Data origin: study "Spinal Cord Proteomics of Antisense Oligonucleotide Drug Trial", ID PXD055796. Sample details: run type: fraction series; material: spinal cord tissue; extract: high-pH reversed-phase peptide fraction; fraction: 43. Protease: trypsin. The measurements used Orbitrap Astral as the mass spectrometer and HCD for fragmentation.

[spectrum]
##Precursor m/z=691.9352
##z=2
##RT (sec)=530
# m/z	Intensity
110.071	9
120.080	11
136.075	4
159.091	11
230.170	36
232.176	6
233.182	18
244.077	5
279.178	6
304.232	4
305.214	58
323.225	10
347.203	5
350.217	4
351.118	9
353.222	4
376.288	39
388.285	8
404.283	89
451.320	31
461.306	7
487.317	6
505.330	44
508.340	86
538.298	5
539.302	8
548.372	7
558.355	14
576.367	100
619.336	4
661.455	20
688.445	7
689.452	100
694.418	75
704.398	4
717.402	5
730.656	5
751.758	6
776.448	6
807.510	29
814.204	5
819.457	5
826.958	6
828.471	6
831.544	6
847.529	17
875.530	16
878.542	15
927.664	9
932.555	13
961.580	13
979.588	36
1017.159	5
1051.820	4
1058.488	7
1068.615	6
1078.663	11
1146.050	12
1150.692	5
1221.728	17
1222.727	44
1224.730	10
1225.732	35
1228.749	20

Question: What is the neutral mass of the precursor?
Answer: Result 1381.856 Da; calc: (m/z − 1.00728) × 2.

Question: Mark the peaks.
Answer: b3 (576.37); b4 (689.45); b1 (404.28); y2 (508.34); y3 (694.42); cleaved tag (305.21); b2 (505.33); a1 (376.29); y6 (979.59); y1 (451.32); y4 (807.51); a4 (661.46); b5 (875.53); y5 (878.54); b3-H2O (558.36); y6-H2O (961.58); b6 (932.56); imm(W) (159.09); a3 (548.37); b2-H2O (487.32)

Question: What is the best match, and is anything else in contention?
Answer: (tmtpro)-VTALWGK(tmtpro)
Certainty: 0.99
Alternative assignments: none in contention

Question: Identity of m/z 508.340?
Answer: Identity of m/z 508.340: y2 - the last 2 residues (GK), charge 1+.

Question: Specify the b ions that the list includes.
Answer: b1, b2, b3, b4, b5 and b6.

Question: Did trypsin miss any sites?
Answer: No missed sites.